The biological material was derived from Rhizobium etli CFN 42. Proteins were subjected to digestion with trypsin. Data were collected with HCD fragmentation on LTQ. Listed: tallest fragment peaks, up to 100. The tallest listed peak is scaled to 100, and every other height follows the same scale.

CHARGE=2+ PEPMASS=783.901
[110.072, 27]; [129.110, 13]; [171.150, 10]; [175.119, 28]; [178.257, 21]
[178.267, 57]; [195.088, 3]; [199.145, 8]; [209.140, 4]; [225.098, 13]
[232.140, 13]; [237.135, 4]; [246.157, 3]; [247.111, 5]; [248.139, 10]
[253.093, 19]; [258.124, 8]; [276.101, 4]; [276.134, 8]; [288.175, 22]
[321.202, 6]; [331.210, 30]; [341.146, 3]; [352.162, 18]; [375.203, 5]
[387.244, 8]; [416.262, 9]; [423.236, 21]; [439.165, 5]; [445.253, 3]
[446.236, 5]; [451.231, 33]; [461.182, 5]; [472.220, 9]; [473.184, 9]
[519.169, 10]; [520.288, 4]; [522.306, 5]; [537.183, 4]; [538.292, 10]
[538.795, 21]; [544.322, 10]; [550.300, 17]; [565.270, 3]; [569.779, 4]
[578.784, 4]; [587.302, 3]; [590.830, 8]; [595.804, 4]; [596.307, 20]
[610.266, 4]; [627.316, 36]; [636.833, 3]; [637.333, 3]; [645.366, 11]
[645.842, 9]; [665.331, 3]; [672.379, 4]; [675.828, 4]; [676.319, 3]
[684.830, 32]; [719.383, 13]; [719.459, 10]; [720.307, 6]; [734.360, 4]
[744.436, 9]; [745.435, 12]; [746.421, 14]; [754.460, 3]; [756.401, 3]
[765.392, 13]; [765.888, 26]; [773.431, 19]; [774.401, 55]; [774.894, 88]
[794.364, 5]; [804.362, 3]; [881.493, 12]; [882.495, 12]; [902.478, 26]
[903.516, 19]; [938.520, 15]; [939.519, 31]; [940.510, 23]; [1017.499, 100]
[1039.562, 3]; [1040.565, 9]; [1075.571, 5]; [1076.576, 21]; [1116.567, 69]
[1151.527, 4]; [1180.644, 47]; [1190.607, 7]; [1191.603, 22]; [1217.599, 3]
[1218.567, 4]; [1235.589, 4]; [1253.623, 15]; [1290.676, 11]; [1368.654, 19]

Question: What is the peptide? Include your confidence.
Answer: VVDHVDETQQALGR (0.99)

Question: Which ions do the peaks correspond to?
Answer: y1+ at 175.119; y2+ at 232.140; y4+ at 416.262; y5+ at 544.322; y6+ at 672.379; y7+ at 773.431; y8+ at 902.478; y9+ at 1017.499; y10+ at 1116.567; y11+ at 1253.623; y11++ at 627.316; y12+ at 1368.654; y12++ at 684.830; y13++ at 734.360; b2+ at 199.145; b4+ at 451.231; b5+ at 550.300; b6+ at 665.331; b7+ at 794.364; b10+ at 1151.527; y7-NH3+ at 756.401; y12-H2O++ at 675.828; y12-NH3++ at 676.319; a2+ at 171.150; a4+ at 423.236; a5+ at 522.306; a6+ at 637.333; precursor-H2O++ at 774.894; internal HV-CO at 209.140; internal DH-CO at 225.098; internal HV at 237.135; internal DH at 253.093; internal VDH at 352.162; imm. H at 110.072